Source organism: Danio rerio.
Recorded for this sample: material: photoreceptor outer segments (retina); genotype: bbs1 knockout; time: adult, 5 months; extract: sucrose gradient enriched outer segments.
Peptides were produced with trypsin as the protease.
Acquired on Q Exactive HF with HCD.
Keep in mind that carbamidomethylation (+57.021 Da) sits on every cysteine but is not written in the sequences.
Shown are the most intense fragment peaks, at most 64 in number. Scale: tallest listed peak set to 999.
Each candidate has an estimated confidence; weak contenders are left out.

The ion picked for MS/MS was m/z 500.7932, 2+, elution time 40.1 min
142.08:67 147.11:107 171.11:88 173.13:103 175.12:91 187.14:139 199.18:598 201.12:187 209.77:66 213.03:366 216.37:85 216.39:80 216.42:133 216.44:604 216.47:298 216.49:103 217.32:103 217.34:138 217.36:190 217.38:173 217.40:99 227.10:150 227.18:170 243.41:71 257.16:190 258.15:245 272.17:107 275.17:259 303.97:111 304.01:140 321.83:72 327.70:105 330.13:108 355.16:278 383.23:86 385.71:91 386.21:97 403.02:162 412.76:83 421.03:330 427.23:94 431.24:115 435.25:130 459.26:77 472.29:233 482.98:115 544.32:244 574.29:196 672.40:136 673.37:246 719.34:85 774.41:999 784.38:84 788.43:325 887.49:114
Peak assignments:
774.41	y6
199.18	a2
673.37	y5
544.32	y4
227.18	b2
435.25	y7-18^2
431.24	y3
887.49	y7
175.12	y1
Call: LLTELQQR
Probability: 99%
Other candidates: none found
Formula: C43H77N13O14 | Calculated mass: 999.5713 Da | Precursor error: +0.6 ppm | Matched intensity: 27% | Taxon: Danio rerio